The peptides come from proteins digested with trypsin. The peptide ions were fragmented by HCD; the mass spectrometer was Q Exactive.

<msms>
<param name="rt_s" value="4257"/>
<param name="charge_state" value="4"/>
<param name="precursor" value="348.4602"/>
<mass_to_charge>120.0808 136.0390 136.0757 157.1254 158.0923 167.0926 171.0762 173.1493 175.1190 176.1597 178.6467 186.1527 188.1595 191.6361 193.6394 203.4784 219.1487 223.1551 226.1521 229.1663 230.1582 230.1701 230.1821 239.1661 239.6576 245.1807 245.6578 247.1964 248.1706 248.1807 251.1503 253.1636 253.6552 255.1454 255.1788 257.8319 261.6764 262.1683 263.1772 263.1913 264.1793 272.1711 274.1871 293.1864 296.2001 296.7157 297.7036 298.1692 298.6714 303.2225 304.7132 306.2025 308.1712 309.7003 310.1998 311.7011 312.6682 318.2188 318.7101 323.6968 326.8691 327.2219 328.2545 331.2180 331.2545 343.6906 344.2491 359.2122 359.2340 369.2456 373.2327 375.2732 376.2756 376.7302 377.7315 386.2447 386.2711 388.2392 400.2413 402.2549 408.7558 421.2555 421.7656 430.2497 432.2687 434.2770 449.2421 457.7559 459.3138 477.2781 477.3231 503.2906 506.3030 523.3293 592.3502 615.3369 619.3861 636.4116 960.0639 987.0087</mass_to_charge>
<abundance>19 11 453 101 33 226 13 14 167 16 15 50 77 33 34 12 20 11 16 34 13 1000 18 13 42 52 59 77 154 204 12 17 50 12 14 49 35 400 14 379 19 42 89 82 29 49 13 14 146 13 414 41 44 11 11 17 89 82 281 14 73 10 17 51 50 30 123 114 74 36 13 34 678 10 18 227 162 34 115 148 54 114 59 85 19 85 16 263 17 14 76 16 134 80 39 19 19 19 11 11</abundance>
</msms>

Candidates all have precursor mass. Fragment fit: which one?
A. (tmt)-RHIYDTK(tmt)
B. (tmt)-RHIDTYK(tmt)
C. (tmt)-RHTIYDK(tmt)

Best fit: A
b and y ion matches: 12 for A, 9 for B and 6 for C.

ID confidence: confident
Fragment ions: 136.08 is Y immonium | 193.64 is b_1++ | 230.16 is y_2-H2O++ | 230.17 is cleaved tag | 239.17 is y_2++ | 253.16 is b_2-H2O++ | 253.66 is b_2-NH3++ | 262.17 is b_2++ | 310.20 is b_3-NH3++ | 318.71 is b_3++ | 376.28 is y_1 | 386.27 is b_1 | 400.24 is b_4++ | 449.24 is b_5-NH3++ | 457.76 is b_5++ | 459.31 is y_2-H2O | 477.32 is y_2 | 506.30 is b_2-NH3 | 523.33 is b_2 | 592.35 is y_3 | 619.39 is b_3-NH3 | 636.41 is b_3